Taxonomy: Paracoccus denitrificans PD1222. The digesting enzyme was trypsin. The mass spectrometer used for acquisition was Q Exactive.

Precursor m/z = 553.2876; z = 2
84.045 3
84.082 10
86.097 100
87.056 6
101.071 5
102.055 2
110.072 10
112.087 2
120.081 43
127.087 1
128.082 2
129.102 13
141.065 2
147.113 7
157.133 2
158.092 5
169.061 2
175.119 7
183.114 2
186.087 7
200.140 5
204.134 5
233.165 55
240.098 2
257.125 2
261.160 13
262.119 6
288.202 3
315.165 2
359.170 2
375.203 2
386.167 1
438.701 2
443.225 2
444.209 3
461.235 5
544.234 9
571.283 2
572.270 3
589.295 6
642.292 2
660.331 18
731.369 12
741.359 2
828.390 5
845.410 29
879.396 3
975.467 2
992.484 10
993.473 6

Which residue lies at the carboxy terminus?
K, that is, lysine.

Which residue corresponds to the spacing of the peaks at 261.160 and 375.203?
Subtraction gives 114.043, which matches the residue mass of asparagine (N) (114.043).

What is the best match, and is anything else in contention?
IFNAAQQEGK [99%]

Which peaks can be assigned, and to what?
84.045  imm E-H2O
84.082  imm K-NH3
86.097  imm L/I
87.056  imm N
101.071  imm Q
102.055  imm E
120.081  imm F
129.102  y1-H2O+
147.113  y1+
158.092  int. NA-CO
186.087  int. NA
204.134  y2+
233.165  a2+
257.125  int. QQ
261.160  b2+
262.119  int. FN
315.165  y3-H2O+
375.203  b3+
386.167  int. QQE
443.225  y4-H2O+
444.209  y4-NH3+
461.235  y4+
571.283  y5-H2O+
572.270  y5-NH3+
589.295  y5+
660.331  y6+
731.369  y7+
828.390  y8-NH3+
845.410  y8+
992.484  y9+

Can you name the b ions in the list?
b2 and b3.

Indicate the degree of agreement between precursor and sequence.
The calculated m/z comes out at 553.2855, for an error of +3.9 ppm.

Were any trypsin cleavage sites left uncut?
The peptide contains none.